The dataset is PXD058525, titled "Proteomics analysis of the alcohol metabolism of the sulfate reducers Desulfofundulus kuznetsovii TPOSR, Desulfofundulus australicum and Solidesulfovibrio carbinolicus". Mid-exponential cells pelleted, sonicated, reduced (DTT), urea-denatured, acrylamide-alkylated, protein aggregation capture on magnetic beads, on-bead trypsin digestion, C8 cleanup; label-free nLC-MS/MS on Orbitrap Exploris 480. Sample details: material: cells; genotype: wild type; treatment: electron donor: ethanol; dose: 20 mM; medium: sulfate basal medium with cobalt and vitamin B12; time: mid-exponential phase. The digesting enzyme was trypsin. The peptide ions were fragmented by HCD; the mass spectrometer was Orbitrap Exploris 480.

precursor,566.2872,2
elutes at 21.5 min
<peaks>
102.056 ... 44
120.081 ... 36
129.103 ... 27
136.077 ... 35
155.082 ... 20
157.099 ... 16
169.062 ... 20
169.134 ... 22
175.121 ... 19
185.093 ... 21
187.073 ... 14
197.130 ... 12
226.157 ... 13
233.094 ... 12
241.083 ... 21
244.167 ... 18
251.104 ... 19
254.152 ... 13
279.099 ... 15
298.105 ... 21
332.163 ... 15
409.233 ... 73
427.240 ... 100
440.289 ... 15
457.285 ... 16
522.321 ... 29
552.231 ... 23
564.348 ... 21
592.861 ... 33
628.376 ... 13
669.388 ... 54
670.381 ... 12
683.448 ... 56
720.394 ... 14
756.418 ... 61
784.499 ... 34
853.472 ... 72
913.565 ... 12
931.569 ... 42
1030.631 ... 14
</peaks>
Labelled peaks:
427.240,y7++
409.233,y3
853.472,y7
756.418,y6
669.388,y5
120.081,imm. F
136.077,imm. Y
522.321,y4
185.093,internal PS
175.121,y1
251.104,a2
157.099,internal PS-CO
332.163,internal PSF
279.099,b2
Sequence: YDPSFLPHR
How sure: 0.99
Modified residues: none | Precursor error: +7.9 ppm | Explained intensity: 50% | Cleavages seen: 6 of 8 | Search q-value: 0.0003 | Source protein: Glutamate 5-kinase (proB, A0A4P6HXC3) | Protein positions: 76-84 | Precursor neutral mass: 1130.560 Da